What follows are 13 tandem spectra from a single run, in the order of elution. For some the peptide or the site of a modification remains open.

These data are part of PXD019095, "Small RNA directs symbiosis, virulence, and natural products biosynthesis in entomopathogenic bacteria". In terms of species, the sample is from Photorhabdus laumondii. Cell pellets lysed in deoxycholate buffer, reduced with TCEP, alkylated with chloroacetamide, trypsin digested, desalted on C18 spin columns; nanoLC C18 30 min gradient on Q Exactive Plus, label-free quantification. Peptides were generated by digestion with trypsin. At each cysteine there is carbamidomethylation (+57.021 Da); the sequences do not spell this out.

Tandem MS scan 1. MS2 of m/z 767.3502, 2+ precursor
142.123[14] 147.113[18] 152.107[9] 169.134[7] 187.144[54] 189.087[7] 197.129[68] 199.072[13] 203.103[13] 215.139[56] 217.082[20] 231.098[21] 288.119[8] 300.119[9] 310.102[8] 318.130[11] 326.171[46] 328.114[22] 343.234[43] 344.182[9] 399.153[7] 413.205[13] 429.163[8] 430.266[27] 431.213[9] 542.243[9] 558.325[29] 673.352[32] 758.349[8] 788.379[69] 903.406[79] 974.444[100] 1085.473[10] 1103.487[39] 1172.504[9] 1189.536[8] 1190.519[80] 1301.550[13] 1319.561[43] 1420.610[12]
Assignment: LTESEADN[Deamidated]DQSPVK
Est. probability: 0.99
Calculated mass: 1532.6842 Da
Precursor neutral mass: 1532.686 Da
Residues the ladder does not order: P12-V13
Peak assignments:
142.123[14](none) 147.113[18](y1) 152.107[9](none) 169.134[7](none) 187.144[54](a2) 189.087[7](internal-ES-CO) 197.129[68](b2-H2O) 199.072[13](internal-ES-H2O) 203.103[13](internal-TE-CO) 215.139[56](b2) 217.082[20](internal-ES) 231.098[21](internal-TE) 288.119[8](internal-SEA) 300.119[9](internal-TES-H2O) 310.102[8](none) 318.130[11](internal-TES) 326.171[46](b3-H2O) 328.114[22](none) 343.234[43](y3) 344.182[9](b3) 399.153[7](none) 413.205[13](b4-H2O) 429.163[8](none) 430.266[27](y4) 431.213[9](b4) 542.243[9](b5-H2O) 558.325[29](y5) 673.352[32](y6) 758.349[8](precursor-H2O²⁺) 788.379[69](y7) 903.406[79](y8) 974.444[100](y9) 1085.473[10](y10-H2O) 1103.487[39](y10) 1172.504[9](y11-H2O) 1189.536[8](none) 1190.519[80](y11) 1301.550[13](y12-H2O) 1319.561[43](y12) 1420.610[12](y13)

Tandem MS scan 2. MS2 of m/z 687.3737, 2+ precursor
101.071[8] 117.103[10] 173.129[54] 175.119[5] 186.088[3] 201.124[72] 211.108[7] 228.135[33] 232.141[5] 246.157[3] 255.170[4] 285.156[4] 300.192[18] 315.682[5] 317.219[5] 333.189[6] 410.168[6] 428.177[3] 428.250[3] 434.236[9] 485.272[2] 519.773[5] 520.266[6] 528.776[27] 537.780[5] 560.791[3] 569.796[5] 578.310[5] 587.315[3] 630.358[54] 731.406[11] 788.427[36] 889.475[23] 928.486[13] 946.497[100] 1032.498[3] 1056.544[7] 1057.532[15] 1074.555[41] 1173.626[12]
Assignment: SIVQGTGTPVTSAR
Est. probability: 0.99
Calculated mass: 1372.7310 Da
Precursor neutral mass: 1372.733 Da
Residues the ladder does not order: S1-I2, P9-V10
Peak assignments:
101.071[8](Imm-Q) 117.103[10](none) 173.129[54](a2) 175.119[5](y1) 186.088[3](internal-QG) 201.124[72](b2) 211.108[7](none) 228.135[33](internal-VQ) 232.141[5](none) 246.157[3](y2) 255.170[4](none) 285.156[4](internal-VQG) 300.192[18](b3) 315.682[5](none) 317.219[5](none) 333.189[6](y3) 410.168[6](none) 428.177[3](none) 428.250[3](b4) 434.236[9](y4) 485.272[2](b5) 519.773[5](none) 520.266[6](none) 528.776[27](y11-H2O²⁺) 537.780[5](y11²⁺) 560.791[3](none) 569.796[5](none) 578.310[5](y12-H2O²⁺) 587.315[3](y12²⁺) 630.358[54](y6) 731.406[11](y7) 788.427[36](y8) 889.475[23](y9) 928.486[13](y10-H2O) 946.497[100](y10) 1032.498[3](none) 1056.544[7](y11-H2O) 1057.532[15](y11-NH3) 1074.555[41](y11) 1173.626[12](y12)

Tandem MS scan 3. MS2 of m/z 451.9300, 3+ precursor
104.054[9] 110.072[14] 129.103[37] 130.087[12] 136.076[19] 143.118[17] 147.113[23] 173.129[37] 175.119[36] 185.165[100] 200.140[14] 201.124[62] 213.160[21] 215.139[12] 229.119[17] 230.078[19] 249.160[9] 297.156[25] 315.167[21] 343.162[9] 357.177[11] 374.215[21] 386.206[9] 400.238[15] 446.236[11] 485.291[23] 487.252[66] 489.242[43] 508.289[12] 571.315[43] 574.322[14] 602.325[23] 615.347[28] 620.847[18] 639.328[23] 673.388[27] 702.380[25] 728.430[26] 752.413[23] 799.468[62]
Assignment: IVGDGIAIKPAGN[Deamidated]K
Est. probability: 0.95
Calculated mass: 1352.7664 Da
Precursor neutral mass: 1352.768 Da
Residues the ladder does not order: G3-D4, G5-I6, P10-N13
Peak assignments:
104.054[9](none) 110.072[14](none) 129.103[37](y1-H2O) 130.087[12](y1-NH3) 136.076[19](none) 143.118[17](none) 147.113[23](y1) 173.129[37](none) 175.119[36](none) 185.165[100](a2) 200.140[14](none) 201.124[62](none) 213.160[21](b2) 215.139[12](none) 229.119[17](none) 230.078[19](internal-GDG) 249.160[9](none) 297.156[25](none) 315.167[21](none) 343.162[9](internal-GDGI) 357.177[11](internal-DGIA) 374.215[21](none) 386.206[9](none) 400.238[15](y8²⁺) 446.236[11](none) 485.291[23](y10²⁺) 487.252[66](y5) 489.242[43](none) 508.289[12](none) 571.315[43](y12²⁺) 574.322[14](none) 602.325[23](none) 615.347[28](y6) 620.847[18](y13²⁺) 639.328[23](none) 673.388[27](none) 702.380[25](none) 728.430[26](y7) 752.413[23](none) 799.468[62](y8)

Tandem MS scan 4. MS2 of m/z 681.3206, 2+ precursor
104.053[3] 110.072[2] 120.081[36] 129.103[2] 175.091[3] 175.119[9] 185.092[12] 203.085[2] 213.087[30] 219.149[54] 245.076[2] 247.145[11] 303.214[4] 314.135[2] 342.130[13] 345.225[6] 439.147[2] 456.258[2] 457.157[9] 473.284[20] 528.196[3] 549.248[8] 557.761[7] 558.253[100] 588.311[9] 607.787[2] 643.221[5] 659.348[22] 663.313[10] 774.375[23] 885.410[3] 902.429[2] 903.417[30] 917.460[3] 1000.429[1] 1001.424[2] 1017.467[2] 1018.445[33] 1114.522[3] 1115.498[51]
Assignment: FVPDEN[Deamidated]ADQGIR
Est. probability: 0.99
Calculated mass: 1360.6259 Da
Precursor neutral mass: 1360.627 Da
Residues the ladder does not order: G10-I11
Peak assignments:
104.053[3](none) 110.072[2](none) 120.081[36](Imm-F) 129.103[2](none) 175.091[3](none) 175.119[9](y1) 185.092[12](internal-PD-CO) 203.085[2](none) 213.087[30](internal-PD) 219.149[54](a2) 245.076[2](internal-DE) 247.145[11](b2) 303.214[4](none) 314.135[2](none) 342.130[13](internal-PDE) 345.225[6](y3) 439.147[2](none) 456.258[2](y4-NH3) 457.157[9](internal-PDEN[Deamidated]) 473.284[20](y4) 528.196[3](internal-PDEN[Deamidated]A) 549.248[8](y10-H2O²⁺) 557.761[7](none) 558.253[100](y10²⁺) 588.311[9](y5) 607.787[2](y11²⁺) 643.221[5](internal-PDEN[Deamidated]AD) 659.348[22](y6) 663.313[10](none) 774.375[23](y7) 885.410[3](y8-H2O) 902.429[2](none) 903.417[30](y8) 917.460[3](none) 1000.429[1](none) 1001.424[2](y9-NH3) 1017.467[2](none) 1018.445[33](y9) 1114.522[3](none) 1115.498[51](y10)

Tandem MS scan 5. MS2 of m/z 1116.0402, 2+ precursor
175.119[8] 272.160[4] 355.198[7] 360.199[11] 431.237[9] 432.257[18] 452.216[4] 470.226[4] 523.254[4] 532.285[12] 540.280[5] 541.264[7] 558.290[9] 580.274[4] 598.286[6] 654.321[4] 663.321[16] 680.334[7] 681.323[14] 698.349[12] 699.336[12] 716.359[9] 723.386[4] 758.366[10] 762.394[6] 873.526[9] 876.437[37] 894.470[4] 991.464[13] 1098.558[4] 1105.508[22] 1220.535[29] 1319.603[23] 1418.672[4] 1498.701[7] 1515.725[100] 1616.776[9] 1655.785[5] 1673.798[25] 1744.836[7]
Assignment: GLTTNAGTPVVDNN[Deamidated]NVMTAGQR
Est. probability: 0.95
Calculated mass: 2230.0648 Da
Precursor neutral mass: 2230.066 Da
Residues the ladder does not order: G1-T3, T4-N5, G20-Q21
Peak assignments:
175.119[8](y1) 272.160[4](b3) 355.198[7](b4-H2O) 360.199[11](y3) 431.237[9](y4) 432.257[18](none) 452.216[4](none) 470.226[4](b5-NH3) 523.254[4](none) 532.285[12](y5) 540.280[5](b6-H2O) 541.264[7](b6-NH3) 558.290[9](b6) 580.274[4](none) 598.286[6](b7-NH3) 654.321[4](none) 663.321[16](y6) 680.334[7](none) 681.323[14](none) 698.349[12](b8-H2O) 699.336[12](b8-NH3) 716.359[9](b8) 723.386[4](none) 758.366[10](y14²⁺) 762.394[6](y7) 873.526[9](none) 876.437[37](y8) 894.470[4](b10-H2O) 991.464[13](y9) 1098.558[4](none) 1105.508[22](y10) 1220.535[29](y11) 1319.603[23](y12) 1418.672[4](y13) 1498.701[7](y14-NH3) 1515.725[100](y14) 1616.776[9](y15) 1655.785[5](y16-H2O) 1673.798[25](y16) 1744.836[7](y17)

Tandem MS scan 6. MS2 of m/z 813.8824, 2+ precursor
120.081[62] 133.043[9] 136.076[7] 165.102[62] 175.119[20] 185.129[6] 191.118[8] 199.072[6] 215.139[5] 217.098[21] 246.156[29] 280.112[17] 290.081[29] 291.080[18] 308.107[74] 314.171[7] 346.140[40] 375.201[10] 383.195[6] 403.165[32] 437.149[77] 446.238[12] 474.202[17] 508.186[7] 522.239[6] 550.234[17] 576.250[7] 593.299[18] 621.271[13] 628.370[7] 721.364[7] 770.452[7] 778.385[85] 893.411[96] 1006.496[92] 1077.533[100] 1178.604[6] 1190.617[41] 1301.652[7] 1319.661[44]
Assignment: FCELALN[Deamidated]GQFAEAR
Est. probability: 0.99
Calculated mass: 1625.7508 Da
Precursor neutral mass: 1625.750 Da
Residues the ladder does not order: F1-C2
Peak assignments:
120.081[62](Imm-F) 133.043[9](Imm-C(cam)) 136.076[7](none) 165.102[62](none) 175.119[20](y1) 185.129[6](internal-LA) 191.118[8](none) 199.072[6](none) 215.139[5](none) 217.098[21](none) 246.156[29](y2) 280.112[17](a2) 290.081[29](internal-CE) 291.080[18](none) 308.107[74](b2) 314.171[7](internal-ELA) 346.140[40](none) 375.201[10](y3) 383.195[6](none) 403.165[32](internal-CEL) 437.149[77](b3) 446.238[12](y4) 474.202[17](internal-CELA) 508.186[7](none) 522.239[6](a4) 550.234[17](b4) 576.250[7](none) 593.299[18](y5) 621.271[13](b5) 628.370[7](none) 721.364[7](y6) 770.452[7](none) 778.385[85](y7) 893.411[96](y8) 1006.496[92](y9) 1077.533[100](y10) 1178.604[6](none) 1190.617[41](y11) 1301.652[7](y12-H2O) 1319.661[44](y12)

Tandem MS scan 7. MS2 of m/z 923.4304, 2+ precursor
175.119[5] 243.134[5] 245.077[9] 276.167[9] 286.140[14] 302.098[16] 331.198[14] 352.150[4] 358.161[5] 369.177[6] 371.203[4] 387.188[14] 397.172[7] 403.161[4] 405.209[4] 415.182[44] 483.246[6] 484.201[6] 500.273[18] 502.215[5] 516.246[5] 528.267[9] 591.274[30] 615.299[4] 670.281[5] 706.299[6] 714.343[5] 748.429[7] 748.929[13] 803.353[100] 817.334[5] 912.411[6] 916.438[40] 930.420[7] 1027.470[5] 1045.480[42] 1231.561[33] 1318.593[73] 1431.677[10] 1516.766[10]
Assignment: IGDEISWELPN[Deamidated]GEETR
Est. probability: 0.99
Calculated mass: 1844.8428 Da
Precursor neutral mass: 1844.846 Da
Residues the ladder does not order: I1-D3, G12-E13
Peak assignments:
175.119[5](y1) 243.134[5](internal-EI) 245.077[9](internal-DE) 276.167[9](y2) 286.140[14](b3) 302.098[16](internal-GDE) 331.198[14](none) 352.150[4](none) 358.161[5](internal-DEI) 369.177[6](none) 371.203[4](none) 387.188[14](a4) 397.172[7](b4-H2O) 403.161[4](internal-SWE) 405.209[4](y3) 415.182[44](b4) 483.246[6](none) 484.201[6](none) 500.273[18](a5) 502.215[5](none) 516.246[5](y4-H2O) 528.267[9](b5) 591.274[30](y5) 615.299[4](b6) 670.281[5](none) 706.299[6](y6) 714.343[5](none) 748.429[7](none) 748.929[13](none) 803.353[100](y7) 817.334[5](none) 912.411[6](b8-H2O) 916.438[40](y8) 930.420[7](b8) 1027.470[5](y9-H2O) 1045.480[42](y9) 1231.561[33](y10) 1318.593[73](y11) 1431.677[10](y12) 1516.766[10](none)

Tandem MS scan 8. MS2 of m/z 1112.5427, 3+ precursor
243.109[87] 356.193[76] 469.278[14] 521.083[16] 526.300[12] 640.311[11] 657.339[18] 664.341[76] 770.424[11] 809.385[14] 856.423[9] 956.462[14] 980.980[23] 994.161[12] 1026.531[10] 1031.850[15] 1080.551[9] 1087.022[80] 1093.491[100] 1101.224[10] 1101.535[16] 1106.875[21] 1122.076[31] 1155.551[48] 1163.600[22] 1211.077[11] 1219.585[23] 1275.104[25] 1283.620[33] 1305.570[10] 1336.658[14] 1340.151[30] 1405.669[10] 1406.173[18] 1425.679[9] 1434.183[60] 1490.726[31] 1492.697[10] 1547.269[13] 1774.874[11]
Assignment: NQLLGMIQQHPDMLVGVRPN[Deamidated]GQEDTPQYR
Est. probability: 0.90
Calculated mass: 3334.6187 Da
Precursor neutral mass: 3334.606 Da
Residues the ladder does not order: N1-Q2, P11-D12, M13-V15, G16-R18, P19-N20, G21-D24, T25-R29
Peak assignments:
243.109[87](b2) 356.193[76](b3) 469.278[14](b4) 521.083[16](none) 526.300[12](b5) 640.311[11](b6-NH3) 657.339[18](b6) 664.341[76](y5) 770.424[11](b7) 809.385[14](y14²⁺) 856.423[9](none) 956.462[14](none) 980.980[23](y17²⁺) 994.161[12](y26³⁺) 1026.531[10](none) 1031.850[15](y27³⁺) 1080.551[9](none) 1087.022[80](y19²⁺) 1093.491[100](y9) 1101.224[10](none) 1101.535[16](none) 1106.875[21](precursor-NH3³⁺) 1122.076[31](b20²⁺) 1155.551[48](y20²⁺) 1163.600[22](b10) 1211.077[11](y21-NH3²⁺) 1219.585[23](y21²⁺) 1275.104[25](y22-NH3²⁺) 1283.620[33](y22²⁺) 1305.570[10](y11) 1336.658[14](b24²⁺) 1340.151[30](y23²⁺) 1405.669[10](y24²⁺) 1406.173[18](y24²⁺ isotope) 1425.679[9](y25-NH3²⁺) 1434.183[60](y25²⁺) 1490.726[31](y26²⁺) 1492.697[10](none) 1547.269[13](y27²⁺) 1774.874[11](none)

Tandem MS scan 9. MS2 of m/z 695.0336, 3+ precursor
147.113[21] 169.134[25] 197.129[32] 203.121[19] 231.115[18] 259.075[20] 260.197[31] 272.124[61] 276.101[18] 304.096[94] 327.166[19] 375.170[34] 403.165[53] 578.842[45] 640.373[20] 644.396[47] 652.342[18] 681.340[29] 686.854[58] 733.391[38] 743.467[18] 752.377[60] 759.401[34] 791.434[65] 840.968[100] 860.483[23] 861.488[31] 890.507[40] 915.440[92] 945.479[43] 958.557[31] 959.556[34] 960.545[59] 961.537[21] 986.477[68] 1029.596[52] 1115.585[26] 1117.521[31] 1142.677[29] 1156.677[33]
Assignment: N[Deamidated]GMVVSSQHLASQVGVDILK
Est. probability: 0.95
Calculated mass: 2082.0779 Da
Precursor neutral mass: 2082.079 Da
Residues the ladder does not order: N1-M3, S6-Q8, S12-Q13, G15-I18
Peak assignments:
147.113[21](y1) 169.134[25](none) 197.129[32](none) 203.121[19](none) 231.115[18](none) 259.075[20](none) 260.197[31](y2) 272.124[61](internal-GVD) 276.101[18](a3) 304.096[94](b3) 327.166[19](none) 375.170[34](a4) 403.165[53](b4) 578.842[45](none) 640.373[20](y12²⁺) 644.396[47](y6) 652.342[18](none) 681.340[29](none) 686.854[58](none) 733.391[38](none) 743.467[18](y7) 752.377[60](none) 759.401[34](none) 791.434[65](y15²⁺) 840.968[100](y16²⁺) 860.483[23](none) 861.488[31](none) 890.507[40](y17²⁺) 915.440[92](none) 945.479[43](none) 958.557[31](y9) 959.556[34](y9 isotope) 960.545[59](none) 961.537[21](none) 986.477[68](none) 1029.596[52](y10) 1115.585[26](none) 1117.521[31](none) 1142.677[29](y11) 1156.677[33](none)

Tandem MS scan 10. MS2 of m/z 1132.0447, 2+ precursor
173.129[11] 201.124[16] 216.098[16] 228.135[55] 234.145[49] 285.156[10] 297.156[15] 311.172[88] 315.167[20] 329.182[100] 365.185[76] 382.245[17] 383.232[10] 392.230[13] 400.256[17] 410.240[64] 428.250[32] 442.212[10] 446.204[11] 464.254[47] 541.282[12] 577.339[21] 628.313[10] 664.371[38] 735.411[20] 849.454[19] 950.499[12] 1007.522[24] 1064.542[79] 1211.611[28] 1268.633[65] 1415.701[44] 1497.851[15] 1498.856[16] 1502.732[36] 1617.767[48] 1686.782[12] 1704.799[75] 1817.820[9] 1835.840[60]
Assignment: LNTVMSN[Deamidated]SFGFGGTNASLVMSK
Est. probability: 0.99
Calculated mass: 2262.0661 Da
Precursor neutral mass: 2262.075 Da
Residues the ladder does not order: L1-N2, S21-K22
Peak assignments:
173.129[11](internal-TV-CO) 201.124[16](internal-TV) 216.098[16](internal-NT) 228.135[55](b2) 234.145[49](y2) 285.156[10](none) 297.156[15](internal-NTV-H2O) 311.172[88](b3-H2O) 315.167[20](internal-NTV) 329.182[100](b3) 365.185[76](y3) 382.245[17](none) 383.232[10](none) 392.230[13](none) 400.256[17](a4) 410.240[64](b4-H2O) 428.250[32](b4) 442.212[10](none) 446.204[11](internal-NTVM) 464.254[47](y4) 541.282[12](b5-H2O) 577.339[21](y5) 628.313[10](b6-H2O) 664.371[38](y6) 735.411[20](y7) 849.454[19](y8) 950.499[12](y9) 1007.522[24](y10) 1064.542[79](y11) 1211.611[28](y12) 1268.633[65](y13) 1415.701[44](y14) 1497.851[15](none) 1498.856[16](none) 1502.732[36](y15) 1617.767[48](y16) 1686.782[12](none) 1704.799[75](y17) 1817.820[9](y18-H2O) 1835.840[60](y18)

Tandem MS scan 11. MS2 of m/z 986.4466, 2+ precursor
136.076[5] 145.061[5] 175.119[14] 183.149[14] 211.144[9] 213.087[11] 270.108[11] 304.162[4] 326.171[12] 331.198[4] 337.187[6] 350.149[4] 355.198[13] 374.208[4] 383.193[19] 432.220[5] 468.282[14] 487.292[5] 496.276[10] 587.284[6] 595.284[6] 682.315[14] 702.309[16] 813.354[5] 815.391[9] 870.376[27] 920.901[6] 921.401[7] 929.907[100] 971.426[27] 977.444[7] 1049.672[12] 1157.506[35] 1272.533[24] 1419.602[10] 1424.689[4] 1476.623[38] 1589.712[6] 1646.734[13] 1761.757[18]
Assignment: LPN[Deamidated]GIGFDWTGMSYQER
Est. probability: 0.99
Calculated mass: 1970.8833 Da
Precursor neutral mass: 1970.879 Da
Residues the ladder does not order: none
Peak assignments:
136.076[5](Imm-Y) 145.061[5](none) 175.119[14](y1) 183.149[14](a2) 211.144[9](b2) 213.087[11](internal-PN[Deamidated]) 270.108[11](internal-PN[Deamidated]G) 304.162[4](y2) 326.171[12](b3) 331.198[4](none) 337.187[6](none) 350.149[4](none) 355.198[13](a4) 374.208[4](none) 383.193[19](b4) 432.220[5](y3) 468.282[14](a5) 487.292[5](none) 496.276[10](b5) 587.284[6](internal-PN[Deamidated]GIGF) 595.284[6](y4) 682.315[14](y5) 702.309[16](none) 813.354[5](y6) 815.391[9](b8) 870.376[27](y7) 920.901[6](y16-H2O²⁺) 921.401[7](y16-NH3²⁺) 929.907[100](y16²⁺) 971.426[27](y8) 977.444[7](precursor-H2O²⁺) 1049.672[12](none) 1157.506[35](y9) 1272.533[24](y10) 1419.602[10](y11) 1424.689[4](none) 1476.623[38](y12) 1589.712[6](y13) 1646.734[13](y14) 1761.757[18](y15)

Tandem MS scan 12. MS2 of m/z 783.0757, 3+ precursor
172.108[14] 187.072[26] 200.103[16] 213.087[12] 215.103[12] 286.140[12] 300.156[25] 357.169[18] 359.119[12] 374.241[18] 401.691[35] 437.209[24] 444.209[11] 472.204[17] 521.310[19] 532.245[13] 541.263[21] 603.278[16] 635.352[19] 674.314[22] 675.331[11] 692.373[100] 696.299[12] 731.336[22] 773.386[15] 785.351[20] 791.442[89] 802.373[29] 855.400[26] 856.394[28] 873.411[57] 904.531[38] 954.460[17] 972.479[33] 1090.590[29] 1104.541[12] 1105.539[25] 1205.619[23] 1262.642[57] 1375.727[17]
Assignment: QAPDFTAAAVLGN[Deamidated]GEIVGNFNLK
Est. probability: 0.85
Calculated mass: 2346.1856 Da
Precursor neutral mass: 2346.205 Da
Residues the ladder does not order: Q1-A2, P3-A7, G14-E15, N21-K23
Peak assignments:
172.108[14](a2) 187.072[26](internal-GE) 200.103[16](b2) 213.087[12](internal-PD) 215.103[12](none) 286.140[12](internal-LGN[Deamidated]) 300.156[25](internal-GEI) 357.169[18](none) 359.119[12](internal-GN[Deamidated]GE) 374.241[18](y3) 401.691[35](none) 437.209[24](none) 444.209[11](none) 472.204[17](none) 521.310[19](y4) 532.245[13](internal-PDFTA) 541.263[21](none) 603.278[16](internal-PDFTAA) 635.352[19](y5) 674.314[22](none) 675.331[11](none) 692.373[100](y6) 696.299[12](none) 731.336[22](b7) 773.386[15](none) 785.351[20](b8-NH3) 791.442[89](y7) 802.373[29](b8) 855.400[26](b9-H2O) 856.394[28](b9-H2O isotope) 873.411[57](b9) 904.531[38](y8) 954.460[17](b10-H2O) 972.479[33](b10) 1090.590[29](y10) 1104.541[12](none) 1105.539[25](none) 1205.619[23](y11) 1262.642[57](y12) 1375.727[17](y13)

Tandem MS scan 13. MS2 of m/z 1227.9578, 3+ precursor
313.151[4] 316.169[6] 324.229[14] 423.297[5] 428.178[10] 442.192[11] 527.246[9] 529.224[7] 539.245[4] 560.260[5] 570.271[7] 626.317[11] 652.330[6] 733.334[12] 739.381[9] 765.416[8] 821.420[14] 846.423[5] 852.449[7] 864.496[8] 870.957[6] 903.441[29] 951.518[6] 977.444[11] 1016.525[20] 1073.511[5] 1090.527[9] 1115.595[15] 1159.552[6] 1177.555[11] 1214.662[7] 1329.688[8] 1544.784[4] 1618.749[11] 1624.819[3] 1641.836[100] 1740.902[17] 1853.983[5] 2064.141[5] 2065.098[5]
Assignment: ALMMSTN[Deamidated]NILSPASGEPIIVPSQDVVLGLYYMTR
Est. probability: 0.50
Close rivals: ALMMSTNN[Deamidated]ILSPASGEPIIVPSQDVVLGLYYMTR, probability 0.45
Precursor neutral mass: 3680.852 Da
Peak assignments, assuming the first:
313.151[4](internal-PSQ) 316.169[6](b3) 324.229[14](internal-PII) 423.297[5](internal-PIIV) 428.178[10](internal-PSQD) 442.192[11](internal-PASGE) 527.246[9](internal-PSQDV) 529.224[7](none) 539.245[4](internal-PASGEP) 560.260[5](none) 570.271[7](y4) 626.317[11](internal-PSQDVV) 652.330[6](none) 733.334[12](y5) 739.381[9](none) 765.416[8](none) 821.420[14](y14²⁺) 846.423[5](y6) 852.449[7](none) 864.496[8](none) 870.957[6](y15²⁺) 903.441[29](y7) 951.518[6](none) 977.444[11](b9) 1016.525[20](y8) 1073.511[5](b10-NH3) 1090.527[9](b10) 1115.595[15](y9) 1159.552[6](b11-H2O) 1177.555[11](b11) 1214.662[7](y10) 1329.688[8](y11) 1544.784[4](y13) 1618.749[11](b16) 1624.819[3](y14-NH3) 1641.836[100](y14) 1740.902[17](y15) 1853.983[5](y16) 2064.141[5](y18) 2065.098[5](none)